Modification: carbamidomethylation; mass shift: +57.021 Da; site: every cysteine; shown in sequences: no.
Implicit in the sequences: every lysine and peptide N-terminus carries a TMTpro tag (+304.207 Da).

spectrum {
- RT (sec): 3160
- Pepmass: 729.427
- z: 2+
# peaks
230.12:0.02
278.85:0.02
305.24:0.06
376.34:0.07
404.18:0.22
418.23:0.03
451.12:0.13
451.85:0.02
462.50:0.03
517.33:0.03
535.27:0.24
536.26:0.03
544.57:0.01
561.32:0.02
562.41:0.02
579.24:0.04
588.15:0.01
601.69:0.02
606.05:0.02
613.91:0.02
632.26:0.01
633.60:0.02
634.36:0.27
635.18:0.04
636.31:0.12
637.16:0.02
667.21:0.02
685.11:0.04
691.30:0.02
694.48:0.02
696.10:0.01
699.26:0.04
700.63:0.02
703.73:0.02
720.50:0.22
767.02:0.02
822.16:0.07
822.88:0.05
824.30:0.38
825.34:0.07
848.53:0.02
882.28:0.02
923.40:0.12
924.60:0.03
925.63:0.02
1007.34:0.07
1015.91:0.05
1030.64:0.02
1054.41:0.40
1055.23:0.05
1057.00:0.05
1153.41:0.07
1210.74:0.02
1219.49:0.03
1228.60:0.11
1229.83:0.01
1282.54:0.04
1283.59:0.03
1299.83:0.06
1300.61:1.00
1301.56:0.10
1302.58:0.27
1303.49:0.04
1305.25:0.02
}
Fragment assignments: 451.12 (y1) | 923.40 (y5) | 1054.41 (y6) | 404.18 (b1) | 535.27 (b2) | 1007.34 (b6) | 517.33 (b2-H2O) | 376.34 (a1) | 636.31 (y3 or b3) | 720.50 (parent-H2O++) | 536.26 (b2 13C) | 924.60 (y5 13C) | 1055.23 (y6 13C)
Possible identities: {"VMTWQGK": "uncertain, 60%", "VMTWGQK": "outside chance, 25%"}
These differ by one swap of neighbours.
Neutral mass: 1456.839 Da

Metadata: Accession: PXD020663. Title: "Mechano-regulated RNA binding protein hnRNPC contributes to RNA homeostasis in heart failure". Source organism: Homo sapiens. Protease used: trypsin. The peptide ions were fragmented by CID; the mass spectrometer was Orbitrap Fusion Lumos. Expect fragment mass errors of up to 0.5 m/z.